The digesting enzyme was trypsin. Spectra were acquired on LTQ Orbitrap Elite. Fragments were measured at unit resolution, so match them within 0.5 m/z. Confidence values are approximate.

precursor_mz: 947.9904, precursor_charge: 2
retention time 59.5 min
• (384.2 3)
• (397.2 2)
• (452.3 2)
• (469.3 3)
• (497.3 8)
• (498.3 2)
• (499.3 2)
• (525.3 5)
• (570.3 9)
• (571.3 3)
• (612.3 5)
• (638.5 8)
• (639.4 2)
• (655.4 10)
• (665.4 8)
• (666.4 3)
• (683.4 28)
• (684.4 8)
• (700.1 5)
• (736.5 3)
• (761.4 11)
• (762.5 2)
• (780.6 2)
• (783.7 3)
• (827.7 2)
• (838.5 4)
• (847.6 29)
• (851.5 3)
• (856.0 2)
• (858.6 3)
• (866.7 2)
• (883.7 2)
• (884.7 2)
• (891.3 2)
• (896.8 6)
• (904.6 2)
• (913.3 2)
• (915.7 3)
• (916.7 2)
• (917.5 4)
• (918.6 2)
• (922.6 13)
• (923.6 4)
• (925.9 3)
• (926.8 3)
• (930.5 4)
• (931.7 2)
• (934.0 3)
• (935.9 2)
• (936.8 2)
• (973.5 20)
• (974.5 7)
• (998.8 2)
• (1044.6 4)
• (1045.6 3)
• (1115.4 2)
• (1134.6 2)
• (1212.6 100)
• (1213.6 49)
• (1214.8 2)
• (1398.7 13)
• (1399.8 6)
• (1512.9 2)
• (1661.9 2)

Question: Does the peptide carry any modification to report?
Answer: None.

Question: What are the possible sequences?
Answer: LAAGALWPAAPDPEGMISK (confidence 99%)

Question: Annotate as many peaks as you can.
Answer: {"y12": 1212.6, "y12 M+1": 1213.6, "b7": 683.4, "y9": 973.5, "b10": 922.6, "y13": 1398.7, "y7": 761.4, "a7": 655.4, "b7-H2O": 665.4, "b6": 497.3, "b7 M+1": 684.4, "y9 M+1": 974.5, "y13++": 700.1, "b10 M+1": 923.6, "y10": 1044.6, "b7-H2O M+1": 666.4, "b9": 851.5, "b5": 384.2, "y10 M+1": 1045.6, "a6": 469.3, "y11": 1115.4, "b12": 1134.6, "b8": 780.6, "b10-H2O": 904.6, "b6 M+1": 498.3, "b17": 1661.9}

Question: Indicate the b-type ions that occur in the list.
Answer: b5, b6, b7, b8, b9, b10, b12 and b17.